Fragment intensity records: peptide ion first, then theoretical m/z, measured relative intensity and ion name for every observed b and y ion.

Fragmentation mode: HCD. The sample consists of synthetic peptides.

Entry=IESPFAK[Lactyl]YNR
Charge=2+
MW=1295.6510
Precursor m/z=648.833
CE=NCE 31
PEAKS
175.119 [999] = y1
243.134 [643] = b2
289.162 [70] = y2
330.166 [246] = b3
435.727 [255] = y6(2+)
452.225 [452] = y3
484.253 [451] = y7(2+)
527.769 [99] = y8(2+)
574.287 [86] = b5
652.341 [181] = y4
723.378 [357] = y5
870.447 [262] = y6
967.500 [533] = y7
1008.504 [18] = b8
1054.532 [852] = y8
1183.574 [160] = y9
$$$$

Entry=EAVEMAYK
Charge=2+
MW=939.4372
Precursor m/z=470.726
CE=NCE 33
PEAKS
147.113 [999] = y1
201.087 [133] = b2
300.155 [65] = b3
310.176 [578] = y2
381.213 [393] = y3
512.254 [446] = y4
641.296 [610] = y5
740.365 [342] = y6
811.402 [62] = y7
$$$$

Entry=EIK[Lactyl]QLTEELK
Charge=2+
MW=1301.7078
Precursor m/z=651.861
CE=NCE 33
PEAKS
147.113 [804] = y1
243.134 [244] = b2
260.197 [461] = y2
389.239 [191] = y3
518.282 [222] = y4
530.798 [327] = y8(2+)
587.340 [109] = y9(2+)
619.330 [542] = y5
732.414 [999] = y6
860.472 [783] = y7
1060.589 [828] = y8
$$$$

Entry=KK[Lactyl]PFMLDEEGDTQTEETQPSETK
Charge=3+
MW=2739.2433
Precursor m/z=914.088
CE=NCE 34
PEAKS
147.113 [94] = y1
248.160 [111] = y2
329.218 [400] = b2
561.288 [999] = y5
790.394 [381] = y7
919.437 [189] = y8
1048.479 [270] = y9
1061.534 [322] = b8
1149.527 [374] = y10
$$$$

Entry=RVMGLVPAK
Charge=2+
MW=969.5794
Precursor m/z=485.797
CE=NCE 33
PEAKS
147.113 [396] = y1
218.150 [186] = y2
315.203 [637] = y3
377.226 [48] = b7(2+)
414.271 [33] = y4
444.239 [62] = b4
557.323 [435] = b5
656.391 [999] = b6
824.481 [152] = b8
$$$$

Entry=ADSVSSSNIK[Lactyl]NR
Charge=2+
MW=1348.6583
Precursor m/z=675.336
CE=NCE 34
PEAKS
175.119 [261] = y1
187.071 [139] = b2
274.103 [246] = b3
289.162 [99] = y2
373.172 [15] = b4
460.204 [18] = b5
489.278 [186] = y3
602.362 [80] = y4
716.405 [129] = y5
803.437 [188] = y6
890.469 [358] = y7
977.501 [999] = y8
1076.569 [74] = y9
1163.601 [61] = y10
$$$$